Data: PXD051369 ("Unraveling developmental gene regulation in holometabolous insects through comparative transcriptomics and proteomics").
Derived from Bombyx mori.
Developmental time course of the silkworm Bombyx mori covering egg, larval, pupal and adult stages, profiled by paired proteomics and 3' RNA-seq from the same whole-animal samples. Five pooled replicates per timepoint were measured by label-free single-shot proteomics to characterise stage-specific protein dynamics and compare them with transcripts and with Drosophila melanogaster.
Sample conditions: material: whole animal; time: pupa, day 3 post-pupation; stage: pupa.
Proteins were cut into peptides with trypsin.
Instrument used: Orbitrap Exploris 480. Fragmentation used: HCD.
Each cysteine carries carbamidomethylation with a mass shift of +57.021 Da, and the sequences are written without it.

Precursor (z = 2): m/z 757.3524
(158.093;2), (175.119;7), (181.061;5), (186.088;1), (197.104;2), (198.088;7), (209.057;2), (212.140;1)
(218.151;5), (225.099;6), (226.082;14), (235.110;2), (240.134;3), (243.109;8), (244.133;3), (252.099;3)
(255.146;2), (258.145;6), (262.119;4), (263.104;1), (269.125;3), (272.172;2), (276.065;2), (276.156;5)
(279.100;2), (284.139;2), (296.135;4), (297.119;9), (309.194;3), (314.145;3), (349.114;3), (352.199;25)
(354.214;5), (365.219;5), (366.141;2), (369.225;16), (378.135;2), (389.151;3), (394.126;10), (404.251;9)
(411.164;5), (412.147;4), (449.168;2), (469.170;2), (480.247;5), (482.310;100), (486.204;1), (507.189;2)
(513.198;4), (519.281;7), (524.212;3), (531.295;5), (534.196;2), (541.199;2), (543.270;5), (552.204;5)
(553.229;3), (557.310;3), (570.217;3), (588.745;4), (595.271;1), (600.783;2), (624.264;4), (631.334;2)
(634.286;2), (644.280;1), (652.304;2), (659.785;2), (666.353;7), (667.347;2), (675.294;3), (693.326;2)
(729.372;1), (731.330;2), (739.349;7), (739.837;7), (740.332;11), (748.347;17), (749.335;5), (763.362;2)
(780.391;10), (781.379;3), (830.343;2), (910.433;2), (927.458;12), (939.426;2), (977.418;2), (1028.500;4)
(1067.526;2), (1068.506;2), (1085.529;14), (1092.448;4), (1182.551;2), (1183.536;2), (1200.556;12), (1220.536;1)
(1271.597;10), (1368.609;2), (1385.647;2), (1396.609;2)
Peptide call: QNADGTFNFDKEK (99%)
Mods: none; Precursor error: +3.8 ppm; Backbone bonds with an ion: 11 of 12; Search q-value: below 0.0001
Fragment assignments: 276.156 y2 | 404.251 y3 | 519.281 y4 | 666.353 y5 | 780.391 y6 | 927.458 y7 | 1028.500 y8 | 1085.529 y9 | 543.270 y9++ | 1200.556 y10 | 600.783 y10++ | 1271.597 y11 | 1385.647 y12 | 693.326 y12++ | 243.109 b2 | 314.145 b3 | 258.145 y2-H2O | 763.362 y6-NH3 | 910.433 y7-NH3 | 1067.526 y9-H2O | 1068.506 y9-NH3 | 1182.551 y10-H2O | 1183.536 y10-NH3 | 1368.609 y12-NH3 | 225.099 b2-H2O | 226.082 b2-NH3 | 296.135 b3-H2O | 297.119 b3-NH3 | 411.164 b4-H2O | 412.147 b4-NH3 | 469.170 b5-NH3 | 570.217 b6-NH3 | 830.343 b8-H2O | 977.418 b9-H2O | 1092.448 b10-H2O | 1220.536 b11-H2O | 675.294 b12-H2O++ | 748.347 prec-H2O++ | 524.212 int(FNFD)